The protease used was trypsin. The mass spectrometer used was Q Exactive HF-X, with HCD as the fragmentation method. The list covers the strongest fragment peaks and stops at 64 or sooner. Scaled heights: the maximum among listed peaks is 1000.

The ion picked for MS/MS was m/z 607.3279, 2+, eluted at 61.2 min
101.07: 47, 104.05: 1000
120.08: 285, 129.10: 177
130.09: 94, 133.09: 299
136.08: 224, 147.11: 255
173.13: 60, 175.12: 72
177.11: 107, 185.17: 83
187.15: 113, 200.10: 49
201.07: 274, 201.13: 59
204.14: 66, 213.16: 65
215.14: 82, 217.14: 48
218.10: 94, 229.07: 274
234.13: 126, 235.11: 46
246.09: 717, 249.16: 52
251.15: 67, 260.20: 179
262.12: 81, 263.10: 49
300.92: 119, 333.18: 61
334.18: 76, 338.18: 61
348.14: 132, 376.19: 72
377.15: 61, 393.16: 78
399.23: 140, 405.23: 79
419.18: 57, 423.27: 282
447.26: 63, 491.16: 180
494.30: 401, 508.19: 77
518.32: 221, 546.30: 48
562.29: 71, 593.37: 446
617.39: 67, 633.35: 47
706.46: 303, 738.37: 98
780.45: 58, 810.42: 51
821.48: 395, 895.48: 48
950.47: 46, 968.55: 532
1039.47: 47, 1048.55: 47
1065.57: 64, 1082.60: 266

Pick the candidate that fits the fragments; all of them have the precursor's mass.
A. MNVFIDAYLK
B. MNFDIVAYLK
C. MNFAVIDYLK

Selected: B, MNFDIVAYLK. Matches (b and y ions) = 7 for A, 12 for B and 8 for C.

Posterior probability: 0.99
Interpreted peaks: 104.05 [Imm-M], 120.08 [Imm-F], 129.10 [y1-H2O], 130.09 [y1-NH3], 136.08 [Imm-Y], 147.11 [y1], 185.17 [int IV-CO], 213.16 [int IV], 218.10 [a2], 229.07 [b2-NH3], 234.13 [int NF-CO], 235.11 [int AY], 246.09 [b2], 260.20 [y2], 262.12 [int NF], 263.10 [int FD], 334.18 [int VAY], 376.19 [int FDI], 377.15 [int NFD], 393.16 [b3], 399.23 [int DIVA], 423.27 [y3], 447.26 [int IVAY], 491.16 [b4-NH3], 494.30 [y4], 508.19 [b4], 593.37 [y5], 706.46 [y6], 821.48 [y7], 968.55 [y8], 1065.57 [y9-NH3], 1082.60 [y9]